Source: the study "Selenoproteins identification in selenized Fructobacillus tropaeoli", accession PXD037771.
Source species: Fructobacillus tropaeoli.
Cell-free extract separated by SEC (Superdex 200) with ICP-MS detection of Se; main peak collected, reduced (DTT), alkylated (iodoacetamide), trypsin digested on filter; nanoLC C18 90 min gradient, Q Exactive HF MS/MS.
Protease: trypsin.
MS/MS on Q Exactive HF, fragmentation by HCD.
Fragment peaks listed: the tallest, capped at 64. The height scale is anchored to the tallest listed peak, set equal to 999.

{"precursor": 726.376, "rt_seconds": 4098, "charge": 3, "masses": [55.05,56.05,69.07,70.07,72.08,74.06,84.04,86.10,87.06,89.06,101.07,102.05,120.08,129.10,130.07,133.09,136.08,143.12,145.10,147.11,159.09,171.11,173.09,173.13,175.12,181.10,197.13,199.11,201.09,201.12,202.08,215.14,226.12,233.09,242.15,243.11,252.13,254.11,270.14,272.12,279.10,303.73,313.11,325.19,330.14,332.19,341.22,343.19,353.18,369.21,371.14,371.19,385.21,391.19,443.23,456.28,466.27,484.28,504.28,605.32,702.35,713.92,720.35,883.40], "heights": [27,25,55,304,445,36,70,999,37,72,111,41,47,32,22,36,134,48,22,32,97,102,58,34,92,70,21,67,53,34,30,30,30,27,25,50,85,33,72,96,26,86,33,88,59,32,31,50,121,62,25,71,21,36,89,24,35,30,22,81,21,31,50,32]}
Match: EAAVLSNQIPTAVYDTLTDR
Chance of being right: 0.99
Other candidates: none close
Chemical formula: C94H153N25O34 | Calculated monoisotopic mass: 2176.1012 Da | Intensity explained: 82% | Bond coverage: 10 of 19 | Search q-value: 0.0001
Ions assigned: 175.12 = y1; 391.19 = y3; 504.28 = y4; 605.32 = y5; 720.35 = y6; 883.40 = y7; 201.09 = b2; 272.12 = b3; 371.19 = b4; 484.28 = b5; 702.35 = y6-H2O; 254.11 = b3-H2O; 353.18 = b4-H2O; 466.27 = b5-H2O; 102.05 = a1; 173.09 = a2; 343.19 = a4; 456.28 = a5; 143.12 = internal-AV-CO; 171.11 = internal-AV; 173.13 = internal-LS-CO; 181.10 = internal-PT-H2O; 197.13 = internal-TL-H2O; 199.11 = internal-PT; 201.12 = internal-LS; 202.08 = internal-SN; 215.14 = internal-TL; 242.15 = internal-QI; 243.11 = internal-NQ; 252.13 = internal-PTA-H2O; 270.14 = internal-PTA; 279.10 = internal-YD; 330.14 = internal-SNQ; 369.21 = internal-PTAV; 443.23 = internal-LSNQ; 70.07 = imm. P; 72.08 = imm. V; 74.06 = imm. T; 84.04 = imm. E-H2O; 86.10 = imm. L/I; 87.06 = imm. N; 101.07 = imm. Q; 136.08 = imm. Y